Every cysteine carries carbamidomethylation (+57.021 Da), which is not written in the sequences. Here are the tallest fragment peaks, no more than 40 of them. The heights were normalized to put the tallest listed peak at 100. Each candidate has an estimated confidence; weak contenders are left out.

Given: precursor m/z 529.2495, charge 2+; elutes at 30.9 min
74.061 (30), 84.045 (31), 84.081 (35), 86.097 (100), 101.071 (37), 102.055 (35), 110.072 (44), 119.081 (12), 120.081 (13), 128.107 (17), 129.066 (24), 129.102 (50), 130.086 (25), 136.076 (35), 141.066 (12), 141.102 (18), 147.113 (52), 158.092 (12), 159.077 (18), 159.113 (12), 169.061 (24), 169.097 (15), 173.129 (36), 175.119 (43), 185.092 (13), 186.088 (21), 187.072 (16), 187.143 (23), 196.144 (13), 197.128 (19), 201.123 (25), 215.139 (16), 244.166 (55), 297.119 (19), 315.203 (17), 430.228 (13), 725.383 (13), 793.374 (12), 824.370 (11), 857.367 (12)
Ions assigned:
147.113: y1
857.367: y7
201.123: b2
129.102: y1-H2O
130.086: y1-NH3
793.374: y7-CH4SO
173.129: a2
74.061: immonium T
84.045: immonium E-H2O
84.081: immonium K-NH3
102.055: immonium E
136.076: immonium Y
Candidate sequences:
1. VTGDYEM(ox)VK	0.90
Modified residues: oxidation on M7 | Precursor error: +4.4 ppm | Explained intensity: 37% | Cleavages seen: 2 of 8 | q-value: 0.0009 | Protein match: Major facilitator superfamily (MFS) profile domain-containing protein (C01B4.7, G5EDZ6) | Location: 3-11 | Protein's organism: Caenorhabditis elegans | Precursor neutral mass: 1056.484 Da | Residues the ladder does not order: V1-T2, G3-V8

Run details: The study's record names Caenorhabditis elegans and Homo sapiens. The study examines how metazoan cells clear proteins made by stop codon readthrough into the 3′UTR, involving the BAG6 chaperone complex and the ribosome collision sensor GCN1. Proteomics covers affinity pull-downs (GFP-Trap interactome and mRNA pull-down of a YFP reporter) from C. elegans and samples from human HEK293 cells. Proteolytic enzyme: trypsin. Acquired on Q Exactive HF with HCD.